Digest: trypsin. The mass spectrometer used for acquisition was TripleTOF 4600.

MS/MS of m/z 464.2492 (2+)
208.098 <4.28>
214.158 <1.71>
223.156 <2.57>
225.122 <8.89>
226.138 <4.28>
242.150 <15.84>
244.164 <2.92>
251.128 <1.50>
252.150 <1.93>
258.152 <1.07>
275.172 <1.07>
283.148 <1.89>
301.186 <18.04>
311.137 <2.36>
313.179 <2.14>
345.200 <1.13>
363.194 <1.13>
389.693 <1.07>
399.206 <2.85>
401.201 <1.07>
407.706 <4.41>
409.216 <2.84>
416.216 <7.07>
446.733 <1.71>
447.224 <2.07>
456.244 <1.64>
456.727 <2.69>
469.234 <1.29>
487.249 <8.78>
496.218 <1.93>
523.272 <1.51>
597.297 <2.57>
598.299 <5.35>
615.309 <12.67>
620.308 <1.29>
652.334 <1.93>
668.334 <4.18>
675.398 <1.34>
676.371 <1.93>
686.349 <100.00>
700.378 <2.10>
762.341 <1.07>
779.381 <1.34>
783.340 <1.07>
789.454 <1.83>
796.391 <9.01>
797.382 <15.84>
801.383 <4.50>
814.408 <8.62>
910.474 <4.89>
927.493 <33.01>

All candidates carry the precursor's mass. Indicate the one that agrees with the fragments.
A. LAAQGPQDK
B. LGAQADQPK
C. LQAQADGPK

Answer: C
Compare the matched b and y ions: 3 for A, 6 for B and 9 for C.

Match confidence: 0.99
Marked peaks: a(2) (214.158), b(2)-NH3 (225.122), b(2) (242.150), y(2) (244.164), y(3) (301.186), y(8)^2 (407.706), y(4) (416.216), y(5)-H2O (469.234), y(5) (487.249), y(6)-H2O (597.297), y(6) (615.309), y(7)-H2O (668.334), y(7) (686.349), y(8)-H2O (796.391), y(8)-NH3 (797.382), y(8) (814.408), precursor (927.493)